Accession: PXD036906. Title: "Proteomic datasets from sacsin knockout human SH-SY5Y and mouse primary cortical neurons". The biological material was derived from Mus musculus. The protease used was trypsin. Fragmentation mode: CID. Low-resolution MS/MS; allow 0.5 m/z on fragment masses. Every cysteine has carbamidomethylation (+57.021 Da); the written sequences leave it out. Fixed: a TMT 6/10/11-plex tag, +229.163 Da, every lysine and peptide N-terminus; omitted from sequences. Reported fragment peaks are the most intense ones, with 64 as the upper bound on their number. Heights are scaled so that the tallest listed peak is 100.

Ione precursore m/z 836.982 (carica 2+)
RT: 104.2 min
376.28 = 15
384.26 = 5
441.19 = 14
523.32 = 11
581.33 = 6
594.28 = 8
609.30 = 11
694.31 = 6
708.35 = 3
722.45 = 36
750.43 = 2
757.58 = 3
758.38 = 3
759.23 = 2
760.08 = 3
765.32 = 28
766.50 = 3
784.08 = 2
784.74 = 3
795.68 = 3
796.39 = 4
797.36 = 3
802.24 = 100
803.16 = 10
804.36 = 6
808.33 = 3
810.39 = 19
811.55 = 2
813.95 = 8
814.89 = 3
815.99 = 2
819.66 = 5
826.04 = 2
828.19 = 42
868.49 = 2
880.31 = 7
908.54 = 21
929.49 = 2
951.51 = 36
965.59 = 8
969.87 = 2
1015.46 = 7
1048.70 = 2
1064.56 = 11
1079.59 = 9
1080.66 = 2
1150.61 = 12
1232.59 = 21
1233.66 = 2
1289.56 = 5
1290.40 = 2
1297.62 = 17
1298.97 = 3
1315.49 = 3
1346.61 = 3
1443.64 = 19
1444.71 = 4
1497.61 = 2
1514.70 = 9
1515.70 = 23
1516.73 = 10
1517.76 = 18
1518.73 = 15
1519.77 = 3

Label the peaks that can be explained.
ion	m/z
y1	376.28
y2	523.32
y3	594.28
y4	708.35
y5	765.32
y6	951.51
y7	1064.56
y9	1232.59
y10	1289.56
y11	1346.61
b2	384.26
b3	441.19
b5	609.30
b6	722.45
b7	908.54
b8	965.59
b9	1079.59
b10	1150.61
b11	1297.62
a5	581.33
a6	694.31
precursor-H2O++	828.19
y5 isotope	766.50
b9 isotope	1080.66
y9 isotope	1233.66
y10 isotope	1290.40

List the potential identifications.
PGGPALWGNAFK
Match probability: 99%
Alternatives: -

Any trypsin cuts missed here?
Zero missed sites.

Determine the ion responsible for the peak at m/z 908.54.
The peak at m/z 908.54 comes from b7, that is, the first 7 residues (PGGPALW), charge 1+.